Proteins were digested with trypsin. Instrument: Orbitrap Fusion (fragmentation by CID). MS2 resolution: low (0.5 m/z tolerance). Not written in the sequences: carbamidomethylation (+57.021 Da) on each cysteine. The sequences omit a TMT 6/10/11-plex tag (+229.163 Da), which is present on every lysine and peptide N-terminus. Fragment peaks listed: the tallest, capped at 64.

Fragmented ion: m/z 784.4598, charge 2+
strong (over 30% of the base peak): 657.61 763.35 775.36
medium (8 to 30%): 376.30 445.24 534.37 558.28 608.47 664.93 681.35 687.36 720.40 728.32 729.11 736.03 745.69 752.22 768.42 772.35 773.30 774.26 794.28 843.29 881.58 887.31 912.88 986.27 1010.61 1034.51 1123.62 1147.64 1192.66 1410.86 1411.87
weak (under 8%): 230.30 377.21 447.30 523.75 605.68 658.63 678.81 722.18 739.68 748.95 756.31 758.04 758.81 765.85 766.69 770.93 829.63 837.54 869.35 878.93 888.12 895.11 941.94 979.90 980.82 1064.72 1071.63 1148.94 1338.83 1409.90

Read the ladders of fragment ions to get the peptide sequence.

Precursor m/z 784.4598, charge 2+, neutral mass 1566.905 Da.

y series | from C-terminus | start H2O + H+ (19.018):
y1 376.30: +357.28 = K(+229.16)
y2 447.30: +71.00 = A
y3 534.37: +87.07 = S
y4 681.35: +146.98 = F
y6 881.58: +200.23 = a mass that would fit A + E, or L/I + S, or T + V
y7 1010.61: +129.03 = E
y8 1123.62: +113.01 = L/I
Taking the last y ion from MH+ leaves 444.29 = a mass that would fit N + T, or Q + S, after taking off the terminal +229.16

Starting from a proton (1.007), the b series reads from the N-terminus:
b2 445.24: +444.23 = a mass that would fit N + T, or Q + S, after taking off the terminal +229.16
b3 558.28: +113.04 = L/I
b4 687.36: +129.08 = E
b 1034.51: +347.15 = an unresolved gap
b 1192.66: +158.15 = a mass that would fit A + S, or G + T
Mass difference, last b ion to MH+ minus H2O: 357.24 = K(+229.16)

Reading, N- to C-terminus: (444.23 Da)LE(200.23 Da)FSAK (unresolved stretches are given as masses). Leu and Ile weigh the same, so both are written L.

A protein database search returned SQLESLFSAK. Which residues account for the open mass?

The gap of 444.23 is [TMT6plex]-SQ, calculated 444.254.
The gap of 200.23 is SL, calculated 200.116.
Peptide mass: 1566.902 Da (calculated).

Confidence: 99%
Fragment assignments:
376.30 y1
447.30 y2
534.37 y3
681.35 y4
881.58 y6
1010.61 y7
1123.62 y8
445.24 b2
558.28 b3
687.36 b4
1034.51 b7
1192.66 b9
756.31 b5-H2O
869.35 b6-H2O
775.36 precursor-H2O++